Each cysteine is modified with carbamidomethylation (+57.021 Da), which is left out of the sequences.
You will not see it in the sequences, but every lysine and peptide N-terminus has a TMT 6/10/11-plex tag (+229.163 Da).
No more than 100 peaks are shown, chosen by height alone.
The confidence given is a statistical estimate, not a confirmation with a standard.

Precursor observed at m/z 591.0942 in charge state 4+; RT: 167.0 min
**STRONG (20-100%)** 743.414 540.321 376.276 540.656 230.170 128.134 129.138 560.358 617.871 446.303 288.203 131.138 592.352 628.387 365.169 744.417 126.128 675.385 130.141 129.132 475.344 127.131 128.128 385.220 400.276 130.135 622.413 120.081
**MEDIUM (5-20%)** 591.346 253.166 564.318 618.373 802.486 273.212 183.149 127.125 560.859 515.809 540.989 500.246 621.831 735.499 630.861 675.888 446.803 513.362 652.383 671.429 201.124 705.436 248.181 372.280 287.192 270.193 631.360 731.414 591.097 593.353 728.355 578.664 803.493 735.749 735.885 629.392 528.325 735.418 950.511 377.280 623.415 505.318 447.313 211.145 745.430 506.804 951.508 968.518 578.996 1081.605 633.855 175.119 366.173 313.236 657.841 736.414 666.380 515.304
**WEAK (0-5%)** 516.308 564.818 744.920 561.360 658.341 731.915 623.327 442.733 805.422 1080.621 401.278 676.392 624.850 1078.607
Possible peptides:
#1 GLLDDLRN[Deamidated]DLDRLFVK: 0.99
Mods: deamidation on N8; Elemental formula: C100[13C]8H179N25[15N]2O31; Explained intensity: 73%; Backbone bonds with an ion: 13 of 15; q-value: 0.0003; From protein: Cytoskeleton-associated protein 4 (CKAP4, Q07065); Organism: Homo sapiens; Residues the ladder does not order: L6-R7, L10-D11
Ion assignments:
y1 376.28
y2 475.34
y3 622.41
y4 735.50
y5++ 446.30
y7++ 560.36
y8++ 617.87
y9++ 675.39
y11+++ 540.32
y12+++ 578.66
b1 287.19
b2 400.28
b3 513.36
b4 628.39
b5 743.41
b7++ 506.80
b8++ 564.32
b9++ 621.83
b11++ 735.89
y9-H2O++ 666.38
b12-NH3++ 805.42
a2 372.28
precursor++++ 591.10
internal LR 270.19
internal DLR 385.22
internal DDLR 500.25
immonium F 120.08
whole tag 230.17
reporter 126.13
reporter 127.13
reporter 127.13
reporter 128.13
reporter 128.13
reporter 129.13
reporter 129.14
reporter 130.14
reporter 130.14
reporter 131.14
y1 iso1 377.28
b2 iso1 401.28
y5++ iso1 446.80
y11+++ iso1 540.66
y11+++ iso2 540.99
y7++ iso1 560.86
y7++ iso2 561.36
b8++ iso1 564.82
y12+++ iso1 579.00
precursor++++ iso1 591.35
y8++ iso1 618.37
y3 iso1 623.42
b4 iso1 629.39
y9++ iso1 675.89
y9++ iso2 676.39
b5 iso1 744.42

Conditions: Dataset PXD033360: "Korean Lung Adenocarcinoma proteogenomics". The sample was obtained from Homo sapiens. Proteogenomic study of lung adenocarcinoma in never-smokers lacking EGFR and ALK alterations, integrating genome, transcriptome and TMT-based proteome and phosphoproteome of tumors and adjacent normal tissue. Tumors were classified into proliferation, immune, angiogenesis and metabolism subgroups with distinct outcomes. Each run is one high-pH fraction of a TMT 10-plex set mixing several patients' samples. Conditions of this sample: material: lung tissue; clinical group: never-smoker lung adenocarcinoma without EGFR or ALK alteration; extract: tryptic peptides, high-pH reversed-phase fraction, global proteome; fraction: 4. The peptides come from proteins digested with trypsin. Setup: Q Exactive, HCD.